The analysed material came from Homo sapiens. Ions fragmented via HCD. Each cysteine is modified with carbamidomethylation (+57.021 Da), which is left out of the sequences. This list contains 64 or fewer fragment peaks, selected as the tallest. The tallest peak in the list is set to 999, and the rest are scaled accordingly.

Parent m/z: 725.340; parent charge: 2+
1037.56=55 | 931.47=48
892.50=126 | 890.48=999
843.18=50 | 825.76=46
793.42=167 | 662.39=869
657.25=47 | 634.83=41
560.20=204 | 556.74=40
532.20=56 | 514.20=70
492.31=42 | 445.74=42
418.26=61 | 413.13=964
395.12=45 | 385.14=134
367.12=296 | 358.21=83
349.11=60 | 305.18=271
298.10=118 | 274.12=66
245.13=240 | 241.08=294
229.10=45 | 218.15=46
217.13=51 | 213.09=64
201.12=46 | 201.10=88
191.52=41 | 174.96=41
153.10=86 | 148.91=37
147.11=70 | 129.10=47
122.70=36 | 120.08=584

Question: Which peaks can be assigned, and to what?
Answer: 147.11 y1 +K, 218.15 y2 +A, 305.18 y3 +S, 418.26 y4 +I, 662.39 y6 +PF, 793.42 y7 +M, 890.48 y8 +P, 445.74 y8^2, 1037.56 y9 +F, 241.08 b2 +(-17.03)-QE, 298.10 b3 +G, 413.13 b4 +D, 560.20 b5 +F, 657.25 b6 +P, 129.10 y1-H2O, 201.12 y2-NH3, 395.12 b4-H2O, 213.09 a2, 385.14 a4, 532.20 a5, 201.10 int(PM-CO), 217.13 int(FP-CO), 229.10 int(PM), 245.13 int(FP), 358.21 int(PFI), 120.08 immonium F

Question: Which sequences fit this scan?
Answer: (-17.03)-QEGDFPMPFISAK
Estimated probability: 99%

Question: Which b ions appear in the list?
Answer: b2, b3, b4, b5 and b6.

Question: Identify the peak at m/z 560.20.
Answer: The identity of the m/z 560.20 peak is b5: the first 5 residues (QEGDF), charge 1+.

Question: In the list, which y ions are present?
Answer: y1, y2, y3, y4, y6, y7, y8 and y9.